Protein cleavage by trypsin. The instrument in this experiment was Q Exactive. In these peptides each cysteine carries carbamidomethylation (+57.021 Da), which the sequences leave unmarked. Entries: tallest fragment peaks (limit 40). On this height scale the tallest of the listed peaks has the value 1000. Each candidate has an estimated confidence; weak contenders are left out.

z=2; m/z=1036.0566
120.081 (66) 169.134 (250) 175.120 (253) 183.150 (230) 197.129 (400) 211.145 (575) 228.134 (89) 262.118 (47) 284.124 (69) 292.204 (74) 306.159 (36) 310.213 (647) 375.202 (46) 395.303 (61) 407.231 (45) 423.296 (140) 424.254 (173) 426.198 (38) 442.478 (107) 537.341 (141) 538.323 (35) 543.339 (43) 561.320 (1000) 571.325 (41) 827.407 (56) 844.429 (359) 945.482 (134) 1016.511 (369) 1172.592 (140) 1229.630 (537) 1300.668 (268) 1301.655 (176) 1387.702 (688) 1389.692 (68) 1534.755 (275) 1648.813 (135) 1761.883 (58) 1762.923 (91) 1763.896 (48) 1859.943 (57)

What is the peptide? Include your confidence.
LPVLNFSAGGVATPADAALMR (prob. 99%)

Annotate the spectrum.
y1 175.120, y2 306.159, y5 561.320, y8 844.429, y9 945.482, y10 1016.511, y12 1172.592, y13 1229.630, y14 1300.668, y15 1387.702, y16 1534.755, y17 1648.813, y18 1761.883, b2 211.145, b3 310.213, b4 423.296, b5 537.341, y8-NH3 827.407, b3-H2O 292.204, a2 183.150, a4 395.303, internal PV-CO 169.134, internal PV 197.129, internal LN 228.134, internal NF 262.118, internal PAD 284.124, internal LNF 375.202, internal PVLN 424.254, internal PADAA 426.198, internal PVLNF 571.325, Imm-F 120.081